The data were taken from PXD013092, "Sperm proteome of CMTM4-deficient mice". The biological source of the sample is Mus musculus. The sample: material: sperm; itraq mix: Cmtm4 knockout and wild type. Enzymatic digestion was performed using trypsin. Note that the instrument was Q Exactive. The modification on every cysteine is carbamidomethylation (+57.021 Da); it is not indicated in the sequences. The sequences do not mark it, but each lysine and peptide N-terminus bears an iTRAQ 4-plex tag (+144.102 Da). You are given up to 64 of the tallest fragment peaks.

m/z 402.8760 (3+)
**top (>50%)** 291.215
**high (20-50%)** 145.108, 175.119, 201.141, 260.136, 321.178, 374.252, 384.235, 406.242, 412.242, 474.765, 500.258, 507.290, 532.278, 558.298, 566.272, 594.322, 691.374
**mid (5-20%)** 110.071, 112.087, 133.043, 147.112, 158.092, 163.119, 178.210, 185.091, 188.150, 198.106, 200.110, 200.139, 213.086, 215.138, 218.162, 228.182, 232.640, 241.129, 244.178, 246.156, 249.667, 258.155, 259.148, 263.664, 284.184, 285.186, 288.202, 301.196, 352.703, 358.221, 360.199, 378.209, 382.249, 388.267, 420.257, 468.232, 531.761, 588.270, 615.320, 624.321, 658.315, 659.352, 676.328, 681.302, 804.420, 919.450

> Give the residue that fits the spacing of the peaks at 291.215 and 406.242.
With a residue mass of 115.027, aspartate (D) matches the gap of 115.027.

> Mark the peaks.
112.087 imm. R-NH3; 133.043 imm. C(cam); 145.108 intact tag; 215.138 b2 2+; 263.664 b3 2+; 291.215 y1; 321.178 b4 2+; 406.242 y2; 412.242 b2-NH3; 566.272 y3; 624.321 b4-NH3; 681.302 y4

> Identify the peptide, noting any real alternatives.
RQPDCDK
Posterior probability: 0.99
Could also be: none in contention

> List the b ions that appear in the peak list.
b2, b3 and b4.

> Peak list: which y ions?
y1, y2, y3 and y4.

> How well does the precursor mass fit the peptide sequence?
Using the theoretical m/z of 402.8762, one obtains an error of -0.4 ppm.